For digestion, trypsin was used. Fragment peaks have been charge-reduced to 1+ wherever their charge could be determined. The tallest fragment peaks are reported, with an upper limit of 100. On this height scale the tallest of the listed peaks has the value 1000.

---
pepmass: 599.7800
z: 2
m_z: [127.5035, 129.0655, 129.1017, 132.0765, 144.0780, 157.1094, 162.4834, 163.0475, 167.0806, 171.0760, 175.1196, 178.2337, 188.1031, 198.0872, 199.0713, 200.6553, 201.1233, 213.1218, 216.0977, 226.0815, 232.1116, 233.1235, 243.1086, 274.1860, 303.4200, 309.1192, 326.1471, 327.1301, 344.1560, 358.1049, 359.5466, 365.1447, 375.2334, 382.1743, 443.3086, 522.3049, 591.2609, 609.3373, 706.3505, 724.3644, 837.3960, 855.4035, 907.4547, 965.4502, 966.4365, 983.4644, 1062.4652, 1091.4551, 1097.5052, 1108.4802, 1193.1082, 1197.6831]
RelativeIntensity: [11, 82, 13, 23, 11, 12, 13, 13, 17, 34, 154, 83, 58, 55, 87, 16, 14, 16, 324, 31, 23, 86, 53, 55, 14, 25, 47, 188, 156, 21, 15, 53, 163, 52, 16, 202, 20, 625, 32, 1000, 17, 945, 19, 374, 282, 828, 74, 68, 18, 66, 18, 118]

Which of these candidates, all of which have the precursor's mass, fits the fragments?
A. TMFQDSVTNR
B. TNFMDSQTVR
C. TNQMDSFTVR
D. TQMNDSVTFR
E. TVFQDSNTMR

C, namely TNQMDSFTVR.

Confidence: secure
Assigned peaks:
175.1196 → y1+
274.1860 → y2+
375.2334 → y3+
522.3049 → y4+
609.3373 → y5+
724.3644 → y6+
855.4035 → y7+
983.4644 → y8+
1097.5052 → y9+
216.0977 → b2+
344.1560 → b3+
157.1094 → y1-H2O+
706.3505 → y6-H2O+
837.3960 → y7-H2O+
965.4502 → y8-H2O+
966.4365 → y8-NH3+
198.0872 → b2-H2O+
199.0713 → b2-NH3+
326.1471 → b3-H2O+
327.1301 → b3-NH3+
188.1031 → a2+
591.2609 → p-NH3++
201.1233 → int TV
243.1086 → int NQ